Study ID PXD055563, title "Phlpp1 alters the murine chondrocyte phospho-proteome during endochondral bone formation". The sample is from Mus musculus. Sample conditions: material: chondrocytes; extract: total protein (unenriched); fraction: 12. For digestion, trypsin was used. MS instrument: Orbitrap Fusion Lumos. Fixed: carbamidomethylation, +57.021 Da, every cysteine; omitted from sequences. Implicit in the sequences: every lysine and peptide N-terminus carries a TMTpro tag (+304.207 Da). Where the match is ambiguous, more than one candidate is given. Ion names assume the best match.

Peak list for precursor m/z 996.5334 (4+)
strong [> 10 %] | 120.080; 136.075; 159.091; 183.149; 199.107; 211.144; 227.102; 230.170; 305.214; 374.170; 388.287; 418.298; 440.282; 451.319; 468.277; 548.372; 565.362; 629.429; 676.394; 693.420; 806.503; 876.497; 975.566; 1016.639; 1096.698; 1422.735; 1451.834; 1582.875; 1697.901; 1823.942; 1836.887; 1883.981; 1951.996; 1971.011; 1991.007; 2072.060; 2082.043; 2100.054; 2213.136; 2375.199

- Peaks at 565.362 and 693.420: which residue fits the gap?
  The gap amounts to 128.058; the matching residue is glutamine (Q) at residue mass 128.059.

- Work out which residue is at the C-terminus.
  Lysine [K].

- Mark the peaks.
  120.080 (imm F); 136.075 (imm Y); 159.091 (imm W); 183.149 (int(PL-CO)); 199.107 (int(PE-CO)); 211.144 (int(PL)); 227.102 (int(PE)); 305.214 (intact tag); 374.170 (int(PEF)); 440.282 (a1+); 451.319 (y1+); 468.277 (b1+); 565.362 (y2+); 629.429 (int(PVK)); 676.394 (y3-NH3+); 693.420 (y3+); 806.503 (y4+); 1016.639 (y6+); 1096.698 (b4+); 1451.834 (b7+); 1582.875 (b8+); 1697.901 (b9+); 1883.981 (b10+); 1971.011 (b11+); 2072.060 (a12+); 2082.043 (b12-H2O+); 2100.054 (b12+); 2213.136 (b13+)

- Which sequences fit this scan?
  YPVKPEEMDWSELYPEFFAPLIQNK
Estimated probability: 99%